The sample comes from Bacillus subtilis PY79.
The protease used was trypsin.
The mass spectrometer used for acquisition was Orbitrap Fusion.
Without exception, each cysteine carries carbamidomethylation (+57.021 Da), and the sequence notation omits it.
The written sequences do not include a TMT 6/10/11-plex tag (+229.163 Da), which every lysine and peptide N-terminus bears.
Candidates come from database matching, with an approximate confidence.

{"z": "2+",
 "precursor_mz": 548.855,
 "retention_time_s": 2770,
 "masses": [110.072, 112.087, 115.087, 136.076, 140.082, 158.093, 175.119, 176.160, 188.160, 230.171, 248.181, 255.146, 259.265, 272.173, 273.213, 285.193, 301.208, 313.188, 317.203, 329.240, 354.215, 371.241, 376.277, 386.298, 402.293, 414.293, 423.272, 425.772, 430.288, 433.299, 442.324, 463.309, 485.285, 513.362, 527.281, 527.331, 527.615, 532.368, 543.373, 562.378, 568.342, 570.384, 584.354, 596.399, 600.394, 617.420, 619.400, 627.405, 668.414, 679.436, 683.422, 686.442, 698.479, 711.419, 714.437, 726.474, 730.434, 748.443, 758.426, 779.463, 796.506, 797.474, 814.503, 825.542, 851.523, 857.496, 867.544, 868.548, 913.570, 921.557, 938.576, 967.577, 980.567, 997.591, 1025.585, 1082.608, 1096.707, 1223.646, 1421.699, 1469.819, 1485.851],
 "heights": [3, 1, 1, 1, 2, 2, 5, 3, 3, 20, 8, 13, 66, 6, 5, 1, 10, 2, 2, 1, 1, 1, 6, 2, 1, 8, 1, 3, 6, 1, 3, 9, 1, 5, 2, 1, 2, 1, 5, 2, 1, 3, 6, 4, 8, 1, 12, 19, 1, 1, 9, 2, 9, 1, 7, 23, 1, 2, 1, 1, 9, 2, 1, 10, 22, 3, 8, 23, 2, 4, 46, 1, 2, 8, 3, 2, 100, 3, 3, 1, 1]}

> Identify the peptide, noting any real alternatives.
#1 AIVGGVVPR - 0.99

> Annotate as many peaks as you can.
imm. R-NH3 at 112.087, y1-NH3 at 158.093, y1 at 175.119, tag ion at 230.171, y2-NH3 at 255.146, y2 at 272.173, a1 at 273.213, b1 at 301.208, internal VGGV at 313.188, y3-NH3 at 354.215, y3 at 371.241, a2 at 386.298, b2 at 414.293, b3 at 513.362, y5 at 527.331, b4 at 570.384, y6 at 584.354, b5 at 627.405, y7 at 683.422, a6 at 698.479, b6 at 726.474, y8 at 796.506, b7 at 825.542, prec at 1096.707